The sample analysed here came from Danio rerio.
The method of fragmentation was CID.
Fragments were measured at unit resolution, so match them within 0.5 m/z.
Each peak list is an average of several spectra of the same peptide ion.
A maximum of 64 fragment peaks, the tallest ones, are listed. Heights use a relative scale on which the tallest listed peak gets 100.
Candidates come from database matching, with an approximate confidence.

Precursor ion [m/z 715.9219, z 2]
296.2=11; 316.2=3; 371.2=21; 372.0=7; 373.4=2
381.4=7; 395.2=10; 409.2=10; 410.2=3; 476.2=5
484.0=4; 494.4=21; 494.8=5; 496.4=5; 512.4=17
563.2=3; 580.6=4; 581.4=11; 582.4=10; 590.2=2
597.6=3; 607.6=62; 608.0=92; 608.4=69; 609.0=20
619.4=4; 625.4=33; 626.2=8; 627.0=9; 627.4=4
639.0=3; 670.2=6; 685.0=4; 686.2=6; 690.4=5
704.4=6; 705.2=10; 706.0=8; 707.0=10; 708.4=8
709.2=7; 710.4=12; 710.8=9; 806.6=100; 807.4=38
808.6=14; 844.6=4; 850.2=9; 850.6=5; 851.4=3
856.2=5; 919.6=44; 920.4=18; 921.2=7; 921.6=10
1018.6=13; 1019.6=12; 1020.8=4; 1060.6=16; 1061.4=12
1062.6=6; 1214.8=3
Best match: SEPVVLPQPIPVR, confident
Chemical formula: C66H111N17O18 | Residues whose order the peaks leave open: S1-E2, P3-V4, P7-Q8, P9-I10, P11-R13
Peak labels:
* 296.2 = b3-H2O+
* 371.2 = y3+
* 395.2 = b4-H2O+
* 494.4 = b5-H2O+
* 512.4 = b5+
* 581.4 = y5+
* 608.0 = y11++
* 625.4 = b6+
* 704.4 = b7-H2O+
* 707.0 = precursor-H2O++
* 806.6 = y7+
* 807.4 = y7+ isotope
* 850.6 = b8+
* 851.4 = b8+ isotope
* 919.6 = y8+
* 920.4 = y8+ isotope
* 1018.6 = y9+
* 1060.6 = b10+
* 1061.4 = b10+ isotope
* 1214.8 = y11+